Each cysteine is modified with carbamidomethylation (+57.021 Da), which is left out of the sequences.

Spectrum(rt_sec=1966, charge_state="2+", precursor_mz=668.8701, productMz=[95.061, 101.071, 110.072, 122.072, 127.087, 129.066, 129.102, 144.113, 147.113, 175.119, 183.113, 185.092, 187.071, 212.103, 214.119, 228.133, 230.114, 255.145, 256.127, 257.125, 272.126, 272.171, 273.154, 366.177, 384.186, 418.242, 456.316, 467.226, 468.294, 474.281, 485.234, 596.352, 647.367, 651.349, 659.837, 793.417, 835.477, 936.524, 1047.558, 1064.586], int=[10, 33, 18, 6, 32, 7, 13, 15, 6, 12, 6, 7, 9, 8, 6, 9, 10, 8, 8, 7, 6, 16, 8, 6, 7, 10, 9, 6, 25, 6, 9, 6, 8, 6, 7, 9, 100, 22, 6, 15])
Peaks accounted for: 175.119 is y1+ +R | 272.171 is y2+ +P | 468.294 is y4+ +PV | 596.352 is y5+ +Q | 835.477 is y8+ +PAA | 418.242 is y8++ | 936.524 is y9+ +T | 1064.586 is y10+ +Q | 273.154 is b2+ +[Carbamyl]-KT | 255.145 is b2-H2O+ | 256.127 is b2-NH3+ | 384.186 is b3-NH3+ | 485.234 is b4-NH3+ | 1047.558 is b10-H2O+ | 144.113 is a1+ | 212.103 is int(TQ-H2O) | 230.114 is int(TQ) | 101.071 is Q immonium
Match: [Carbamyl]-KTQTPAAQPVPR (0.99)
Formula: C57H97N19O18 | Mass error: -0.2 ppm | Bonds covered: 7 of 11 | Taxon: Homo sapiens | Observed mass: 1335.726 Da | Residues whose order the peaks leave open: K1-T2, P5-A7, P9-V10

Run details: Organism(s): Homo sapiens. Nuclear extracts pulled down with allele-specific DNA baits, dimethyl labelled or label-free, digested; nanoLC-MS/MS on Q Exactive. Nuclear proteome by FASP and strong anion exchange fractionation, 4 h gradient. Recorded for this sample: strain: LoVo. The peptides come from proteins digested with trypsin. These are HCD spectra.